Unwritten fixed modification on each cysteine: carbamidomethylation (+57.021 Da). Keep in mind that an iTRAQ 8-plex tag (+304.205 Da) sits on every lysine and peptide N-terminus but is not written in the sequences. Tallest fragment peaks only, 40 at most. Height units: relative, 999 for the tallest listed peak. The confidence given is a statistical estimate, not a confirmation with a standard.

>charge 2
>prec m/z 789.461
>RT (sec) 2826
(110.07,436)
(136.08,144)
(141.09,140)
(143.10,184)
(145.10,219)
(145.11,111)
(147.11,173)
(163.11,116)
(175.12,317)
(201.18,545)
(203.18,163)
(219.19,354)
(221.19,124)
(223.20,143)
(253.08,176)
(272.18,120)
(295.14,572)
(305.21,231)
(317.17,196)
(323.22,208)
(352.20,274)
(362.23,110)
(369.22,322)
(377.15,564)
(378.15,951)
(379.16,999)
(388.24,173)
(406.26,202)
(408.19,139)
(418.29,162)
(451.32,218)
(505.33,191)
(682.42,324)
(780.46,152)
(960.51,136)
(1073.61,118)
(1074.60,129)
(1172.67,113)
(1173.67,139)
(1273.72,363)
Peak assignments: 175.12 y1 +R, 272.18 y2 +P, 369.22 y3 +P, 682.42 y6 +LTV, 960.51 y8 +YD, 1073.61 y9 +I, 1172.67 y10 +V, 406.26 b1 +T, 505.33 b2 +V, 352.20 y3-NH3, 780.46 prec-H2O^2+, 136.08 Imm-Y, 1173.67 y10 isotope
Match: TVIYDLTVPPR (prob. 0.99)
PTMs: only the fixed ones
Chemical formula: C66[13C]7H120N17[15N]O20
Monoisotopic mass: 1576.9131 Da
Neutral mass: 1576.907 Da
Stretches of unproven order: Y4-D5, L6-V8

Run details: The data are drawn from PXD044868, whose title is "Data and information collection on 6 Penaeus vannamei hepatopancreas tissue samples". The sample analysed here came from Penaeus vannamei. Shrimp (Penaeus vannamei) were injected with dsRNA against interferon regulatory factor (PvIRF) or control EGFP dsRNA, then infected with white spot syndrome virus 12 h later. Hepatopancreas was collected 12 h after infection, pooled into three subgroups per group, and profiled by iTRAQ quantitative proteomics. Sample details: material: hepatopancreas; treatment: white spot syndrome virus infection; time: 12 h post infection. The proteins were cleaved with trypsin. Note that the instrument was Q Exactive HF.